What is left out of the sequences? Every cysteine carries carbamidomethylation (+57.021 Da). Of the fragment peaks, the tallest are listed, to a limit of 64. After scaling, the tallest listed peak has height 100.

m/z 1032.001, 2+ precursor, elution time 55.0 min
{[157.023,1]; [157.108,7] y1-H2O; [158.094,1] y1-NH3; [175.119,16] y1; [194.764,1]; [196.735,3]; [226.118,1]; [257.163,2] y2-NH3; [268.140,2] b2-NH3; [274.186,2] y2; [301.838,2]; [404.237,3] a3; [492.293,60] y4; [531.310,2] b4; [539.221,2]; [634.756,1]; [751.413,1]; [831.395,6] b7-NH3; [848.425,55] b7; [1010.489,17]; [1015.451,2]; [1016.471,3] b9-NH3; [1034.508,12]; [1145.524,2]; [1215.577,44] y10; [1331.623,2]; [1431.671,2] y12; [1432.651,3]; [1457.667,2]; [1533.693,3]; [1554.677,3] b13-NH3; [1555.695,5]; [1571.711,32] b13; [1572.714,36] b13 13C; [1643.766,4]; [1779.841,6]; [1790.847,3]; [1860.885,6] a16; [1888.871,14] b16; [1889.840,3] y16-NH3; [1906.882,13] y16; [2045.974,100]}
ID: RQFVTTDANPYYDAFVR (probable, 90%)
Modified residues: none
Chemical formula: C94H135N25O28
Theoretical neutral mass: 2061.9908 Da
Cleavages seen: 7 of 16
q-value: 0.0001
Source protein: leucine--tRNA ligase (SMACR_08166, A0A8S8ZKG9)
Protein positions: 240-256
Residues whose order the peaks leave open: Q2-V4, T6-D7, A8-D13, A14-F15

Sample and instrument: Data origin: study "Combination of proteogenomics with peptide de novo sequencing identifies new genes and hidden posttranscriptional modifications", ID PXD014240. The sample was obtained from Sordaria macrospora. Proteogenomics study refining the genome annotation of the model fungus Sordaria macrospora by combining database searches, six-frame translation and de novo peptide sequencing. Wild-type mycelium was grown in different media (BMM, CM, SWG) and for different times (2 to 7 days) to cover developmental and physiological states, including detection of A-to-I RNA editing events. Conditions of this sample: strain: R19027 (wild type); genotype: wild type; genome: PRJNA391581; material: mycelium; time: 7 days; medium: BMM liquid medium; method: trypsin digestion, pH 8. The digestion used trypsin.